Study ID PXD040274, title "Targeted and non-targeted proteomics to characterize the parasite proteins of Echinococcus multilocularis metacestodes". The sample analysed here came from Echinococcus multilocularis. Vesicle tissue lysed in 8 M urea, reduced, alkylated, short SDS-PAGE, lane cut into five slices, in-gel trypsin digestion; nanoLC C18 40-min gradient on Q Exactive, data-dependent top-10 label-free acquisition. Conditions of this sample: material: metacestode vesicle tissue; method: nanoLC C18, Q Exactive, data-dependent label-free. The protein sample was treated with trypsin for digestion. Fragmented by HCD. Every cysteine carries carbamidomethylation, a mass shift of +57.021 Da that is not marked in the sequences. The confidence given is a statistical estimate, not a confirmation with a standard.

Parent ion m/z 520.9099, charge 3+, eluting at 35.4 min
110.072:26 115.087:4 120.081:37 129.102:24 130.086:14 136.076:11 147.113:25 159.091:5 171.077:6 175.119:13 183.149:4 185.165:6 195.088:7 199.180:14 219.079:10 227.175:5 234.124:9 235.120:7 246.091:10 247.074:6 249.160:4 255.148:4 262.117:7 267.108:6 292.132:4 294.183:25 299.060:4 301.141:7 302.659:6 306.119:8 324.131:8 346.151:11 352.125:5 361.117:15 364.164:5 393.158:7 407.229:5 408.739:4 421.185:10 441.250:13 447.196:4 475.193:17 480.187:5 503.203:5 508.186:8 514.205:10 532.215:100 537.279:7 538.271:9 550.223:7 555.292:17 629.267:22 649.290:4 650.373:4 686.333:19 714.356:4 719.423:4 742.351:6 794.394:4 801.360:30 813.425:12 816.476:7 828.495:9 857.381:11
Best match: EPHEGPLDMNFFK
Confidence: firm, 99%
Mods: none
Calculated monoisotopic mass: 1559.7079 Da
Bonds covered: 8 of 12
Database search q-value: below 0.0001
Protein match: Calpain A (EmuJ_000911200, A0A068Y9K5)
Location: 507-519
Order taken from the database: E1-H3, E4-G5, P6-L7
Fragment ions: 147.11 y1, 294.18 y2, 441.25 y3, 555.29 y4, 686.33 y5, 801.36 y6, 364.16 b3, 550.22 b5, 129.10 y1-H2O, 130.09 y1-NH3, 537.28 y4-H2O, 538.27 y4-NH3, 346.15 b3-H2O, 475.19 b4-H2O, 532.22 b5-H2O, 629.27 b6-H2O, 742.35 b7-H2O, 857.38 b8-H2O, 219.08 int. DM-CO, 234.12 int. NF-CO, 235.12 int. PH, 246.09 int. MN, 247.07 int. DM, 262.12 int. NF, 267.11 int. HE, 306.12 int. HEG-H2O, 324.13 int. HEG, 361.12 int. DMN, 393.16 int. MNF, 421.19 int. PHEG, 508.19 int. DMNF, 110.07 H immonium, 120.08 F immonium